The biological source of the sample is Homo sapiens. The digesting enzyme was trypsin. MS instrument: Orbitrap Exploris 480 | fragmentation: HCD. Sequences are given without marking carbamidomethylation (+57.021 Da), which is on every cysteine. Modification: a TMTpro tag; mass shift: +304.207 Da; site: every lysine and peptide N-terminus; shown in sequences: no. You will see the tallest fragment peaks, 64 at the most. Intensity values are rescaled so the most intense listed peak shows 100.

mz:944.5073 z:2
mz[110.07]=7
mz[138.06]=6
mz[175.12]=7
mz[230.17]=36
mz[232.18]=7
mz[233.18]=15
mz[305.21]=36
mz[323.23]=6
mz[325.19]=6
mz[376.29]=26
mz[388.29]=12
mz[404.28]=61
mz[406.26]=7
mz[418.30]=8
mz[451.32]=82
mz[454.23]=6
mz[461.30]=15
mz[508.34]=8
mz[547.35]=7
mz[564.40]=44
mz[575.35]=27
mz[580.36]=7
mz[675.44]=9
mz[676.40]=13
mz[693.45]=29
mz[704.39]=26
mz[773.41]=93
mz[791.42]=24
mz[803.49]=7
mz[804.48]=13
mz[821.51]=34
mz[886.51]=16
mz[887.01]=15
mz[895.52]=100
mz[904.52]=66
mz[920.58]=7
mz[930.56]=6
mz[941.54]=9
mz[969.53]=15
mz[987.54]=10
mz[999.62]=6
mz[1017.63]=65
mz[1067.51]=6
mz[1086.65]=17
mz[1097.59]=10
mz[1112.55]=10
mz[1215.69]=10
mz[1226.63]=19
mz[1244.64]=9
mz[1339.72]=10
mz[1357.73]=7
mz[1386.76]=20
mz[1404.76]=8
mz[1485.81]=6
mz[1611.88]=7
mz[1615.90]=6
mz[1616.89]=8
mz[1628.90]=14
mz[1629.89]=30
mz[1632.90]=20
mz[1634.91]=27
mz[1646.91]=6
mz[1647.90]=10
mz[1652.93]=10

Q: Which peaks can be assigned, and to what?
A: {"y1 +K": 451.32, "y2 +L": 564.40, "y3 +E": 693.45, "y4 +Q": 821.51, "y5 +V": 920.58, "y6 +P": 1017.63, "b1 +V": 404.28, "b2 +G": 461.30, "b3 +N": 575.35, "b4 +E": 704.39, "b7 +S(+79.97)PV": 1067.51, "y3-H2O": 675.44, "y4-H2O": 803.49, "y4-NH3": 804.48, "y6-H2O": 999.62, "y7-H3PO4": 1086.65, "y8-H3PO4": 1215.69, "y10-H3PO4": 1386.76, "b5-H3PO4": 773.41, "b7-H3PO4": 969.53, "b8-H3PO4": 1097.59, "b9-H3PO4": 1226.63, "b10-H3PO4": 1339.72, "a1": 376.29, "a3": 547.35, "a4": 676.40, "precursor-H3PO4(2+)": 895.52, "int(PVQ)": 325.19, "int(PVQE)": 454.23, "tag ion": 305.21}

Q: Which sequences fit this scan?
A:
1) VGNES(+79.97)PVQELK (0.99)